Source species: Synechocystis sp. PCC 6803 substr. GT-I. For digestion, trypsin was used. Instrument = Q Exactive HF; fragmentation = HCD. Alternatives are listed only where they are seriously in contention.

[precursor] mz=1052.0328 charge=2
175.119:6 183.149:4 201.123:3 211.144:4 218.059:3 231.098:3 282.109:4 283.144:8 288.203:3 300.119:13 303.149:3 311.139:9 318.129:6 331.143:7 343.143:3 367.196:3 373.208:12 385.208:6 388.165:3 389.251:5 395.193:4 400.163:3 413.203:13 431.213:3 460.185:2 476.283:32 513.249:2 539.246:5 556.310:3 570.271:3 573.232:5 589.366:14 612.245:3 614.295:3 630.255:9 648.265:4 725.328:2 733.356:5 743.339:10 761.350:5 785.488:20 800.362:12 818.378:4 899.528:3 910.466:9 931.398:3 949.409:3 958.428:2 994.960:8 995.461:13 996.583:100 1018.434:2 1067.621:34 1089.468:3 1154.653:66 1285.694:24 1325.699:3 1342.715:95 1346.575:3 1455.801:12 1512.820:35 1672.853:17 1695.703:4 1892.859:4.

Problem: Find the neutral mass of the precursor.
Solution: 2102.051 Da, the result of (m/z minus 1.00728) times 2.

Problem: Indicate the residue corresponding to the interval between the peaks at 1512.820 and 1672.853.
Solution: The gap equals 160.033 and corresponds to cysteine (C) with carbamidomethylation, which has a residue mass of 160.031.

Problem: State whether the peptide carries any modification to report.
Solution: Yes - carbamidomethylation on C5.

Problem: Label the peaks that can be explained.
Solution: y1 = 175.119, y2 = 288.203, y3 = 389.251, y4 = 476.283, y5 = 589.366, y7 = 785.488, y8 = 899.528, y9 = 996.583, y10 = 1067.621, y11 = 1154.653, y12 = 1285.694, y13 = 1342.715, y14 = 1455.801, y15 = 1512.820, y16 = 1672.853, b2 = 231.098, b3 = 318.129, b4 = 431.213, b6 = 648.265, b7 = 761.350, b8 = 818.378, b9 = 949.409, y13-NH3 = 1325.699, b3-H2O = 300.119, b4-H2O = 413.203, b5-H2O = 573.232, b6-H2O = 630.255, b7-H2O = 743.339, b8-H2O = 800.362, b9-H2O = 931.398, b10-H2O = 1018.434, b11-H2O = 1089.468, a7 = 733.356, internal SL = 201.123, internal C[Carbamidomethyl]G = 218.059, internal LC[Carbamidomethyl]G = 331.143, internal C[Carbamidomethyl]GLG = 388.165

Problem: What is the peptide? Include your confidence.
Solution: ETSLC[Carbamidomethyl]GLGMSAPNPVISTLR
Certainty: 99%
Next best: none in contention
Further peaks fit a co-eluting peptide: YFVSDFC[Carbamidomethyl]M[Oxidation]EPQEYFVK (2+, m/z 1052.96): b2 = 311.139, y4 = 556.310, y7 = 910.466, y10 = 1346.575, y13 = 1695.703